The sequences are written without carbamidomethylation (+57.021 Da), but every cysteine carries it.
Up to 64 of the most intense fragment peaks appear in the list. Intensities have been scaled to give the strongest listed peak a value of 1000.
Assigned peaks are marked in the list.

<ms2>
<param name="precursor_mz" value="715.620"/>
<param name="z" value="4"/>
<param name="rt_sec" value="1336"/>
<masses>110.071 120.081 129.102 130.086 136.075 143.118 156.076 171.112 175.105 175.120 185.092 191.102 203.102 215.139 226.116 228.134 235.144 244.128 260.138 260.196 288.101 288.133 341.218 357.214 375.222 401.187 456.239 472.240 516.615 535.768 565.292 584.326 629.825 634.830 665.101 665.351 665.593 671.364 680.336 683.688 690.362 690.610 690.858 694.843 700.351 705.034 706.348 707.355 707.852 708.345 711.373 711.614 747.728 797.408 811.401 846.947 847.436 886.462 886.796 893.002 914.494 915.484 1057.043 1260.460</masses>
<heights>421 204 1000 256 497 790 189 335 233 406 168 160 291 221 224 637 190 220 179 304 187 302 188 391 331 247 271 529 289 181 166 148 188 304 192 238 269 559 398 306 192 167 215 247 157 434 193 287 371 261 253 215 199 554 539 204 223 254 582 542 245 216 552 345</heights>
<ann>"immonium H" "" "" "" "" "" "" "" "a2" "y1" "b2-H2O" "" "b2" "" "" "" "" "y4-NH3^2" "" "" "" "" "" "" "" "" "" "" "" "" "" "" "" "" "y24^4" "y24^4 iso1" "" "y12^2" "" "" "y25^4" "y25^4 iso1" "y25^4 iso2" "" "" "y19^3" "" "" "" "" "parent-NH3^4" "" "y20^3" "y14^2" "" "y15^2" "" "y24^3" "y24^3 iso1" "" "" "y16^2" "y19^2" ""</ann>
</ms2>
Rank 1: TTSDTLKPSVHVHDNRPASNVVVTER
Match confidence: good
PTMs: none
Explained intensity: 33%
From protein: Desmoglein-1 (DSG1, Q02413)
Position in protein: 842-867
Measured neutral mass: 2858.451 Da

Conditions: The sample originates from Homo sapiens. For these spectra the fragmentation method was HCD.